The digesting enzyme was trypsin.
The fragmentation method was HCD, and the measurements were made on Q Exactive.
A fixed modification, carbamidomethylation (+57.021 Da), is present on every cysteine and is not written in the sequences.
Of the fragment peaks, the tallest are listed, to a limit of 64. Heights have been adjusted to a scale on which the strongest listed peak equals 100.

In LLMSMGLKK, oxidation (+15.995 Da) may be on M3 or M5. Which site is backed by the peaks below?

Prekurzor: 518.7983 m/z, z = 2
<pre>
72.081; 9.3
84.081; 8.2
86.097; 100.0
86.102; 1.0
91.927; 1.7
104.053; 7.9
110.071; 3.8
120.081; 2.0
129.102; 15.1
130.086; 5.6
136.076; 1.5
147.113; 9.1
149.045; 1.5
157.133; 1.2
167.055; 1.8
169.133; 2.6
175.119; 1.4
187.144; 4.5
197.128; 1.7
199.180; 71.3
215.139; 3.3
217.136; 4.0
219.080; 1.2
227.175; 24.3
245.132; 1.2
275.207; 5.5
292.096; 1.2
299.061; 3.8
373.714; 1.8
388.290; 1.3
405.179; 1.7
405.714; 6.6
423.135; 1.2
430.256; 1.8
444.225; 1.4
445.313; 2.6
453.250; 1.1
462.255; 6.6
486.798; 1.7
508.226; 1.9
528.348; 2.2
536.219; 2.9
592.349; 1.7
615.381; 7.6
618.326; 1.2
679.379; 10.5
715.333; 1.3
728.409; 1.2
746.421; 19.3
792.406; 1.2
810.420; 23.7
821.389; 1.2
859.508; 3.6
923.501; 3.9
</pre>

The site of modification is M5; the peptide is LLMSM(ox)GLKK. y5 at 592.349 and y6 at 679.379: consistent with M5, not with M3.

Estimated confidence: 99%
Assignments: 147.113 (y1), 275.207 (y2), 388.290 (y3), 445.313 (y4), 592.349 (y5), 679.379 (y6), 810.420 (y7), 405.714 (y7(2+)), 923.501 (y8), 462.255 (y8(2+)), 227.175 (b2), 129.102 (y1-H2O), 130.086 (y1-NH3), 528.348 (y5-CH4SO), 615.381 (y6-CH4SO), 746.421 (y7-CH4SO), 792.406 (y7-H2O), 373.714 (y7-CH4SO(2+)), 859.508 (y8-CH4SO), 430.256 (y8-CH4SO(2+)), 453.250 (y8-H2O(2+)), 199.180 (a2), 486.798 (parent-CH4SO(2+)), 217.136 (int LM-CO), 219.080 (int MS), 245.132 (int LM), 292.096 (int SM(ox)G), 405.179 (int SM(ox)GL), 423.135 (int MSM(ox)G), 84.081 (imm K-NH3), 86.097 (imm L/I), 104.053 (imm M)